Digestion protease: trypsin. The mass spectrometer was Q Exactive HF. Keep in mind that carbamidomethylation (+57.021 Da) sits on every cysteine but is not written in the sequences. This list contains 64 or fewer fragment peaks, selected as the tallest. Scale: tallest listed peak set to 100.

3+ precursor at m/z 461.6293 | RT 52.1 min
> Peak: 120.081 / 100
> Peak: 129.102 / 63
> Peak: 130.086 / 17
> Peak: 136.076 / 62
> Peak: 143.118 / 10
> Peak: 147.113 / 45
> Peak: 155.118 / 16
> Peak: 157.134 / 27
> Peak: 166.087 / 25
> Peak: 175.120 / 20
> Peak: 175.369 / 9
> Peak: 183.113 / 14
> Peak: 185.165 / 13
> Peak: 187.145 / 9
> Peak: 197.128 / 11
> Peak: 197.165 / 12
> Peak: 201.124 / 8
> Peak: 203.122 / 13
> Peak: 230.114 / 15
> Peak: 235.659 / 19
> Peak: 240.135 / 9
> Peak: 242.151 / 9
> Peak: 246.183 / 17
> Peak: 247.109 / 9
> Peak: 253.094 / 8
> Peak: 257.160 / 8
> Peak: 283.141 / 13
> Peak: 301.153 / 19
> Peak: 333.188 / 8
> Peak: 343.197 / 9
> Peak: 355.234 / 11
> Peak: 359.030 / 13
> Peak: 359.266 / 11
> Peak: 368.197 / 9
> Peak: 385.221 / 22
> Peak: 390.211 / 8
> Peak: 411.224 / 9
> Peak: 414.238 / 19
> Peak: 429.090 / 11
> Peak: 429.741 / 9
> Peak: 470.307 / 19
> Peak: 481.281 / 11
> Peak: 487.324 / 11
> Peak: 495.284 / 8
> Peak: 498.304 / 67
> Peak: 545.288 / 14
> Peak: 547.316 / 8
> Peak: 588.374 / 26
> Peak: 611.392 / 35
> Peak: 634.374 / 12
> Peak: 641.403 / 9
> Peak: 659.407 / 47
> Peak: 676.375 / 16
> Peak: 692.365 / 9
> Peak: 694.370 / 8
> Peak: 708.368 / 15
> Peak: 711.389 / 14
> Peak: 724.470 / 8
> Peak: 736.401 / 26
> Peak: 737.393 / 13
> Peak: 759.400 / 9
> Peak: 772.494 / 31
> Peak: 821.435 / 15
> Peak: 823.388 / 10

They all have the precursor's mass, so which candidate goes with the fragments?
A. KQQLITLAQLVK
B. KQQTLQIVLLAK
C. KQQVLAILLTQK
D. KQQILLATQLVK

KQQILLATQLVK, listed as D. Matched ions (b and y): 9 for A, 3 for B, 3 for C and 12 for D.

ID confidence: 99%
Assignments: 120.081 b2-H2O^2, 129.102 y1-H2O, 130.086 y1-NH3, 147.113 y1, 230.114 int TQ, 240.135 b2-NH3, 242.151 int QI, 246.183 y2, 257.160 b2, 283.141 int ATQ-H2O, 301.153 int ATQ, 343.197 int TQL, 355.234 int QIL, 359.266 y3, 368.197 b3-NH3, 385.221 b3, 414.238 int LATQ, 470.307 a4, 481.281 b4-NH3, 487.324 y4, 498.304 b4, 588.374 y5, 611.392 b5, 641.403 y6-H2O, 659.407 y6, 724.470 b6, 772.494 y7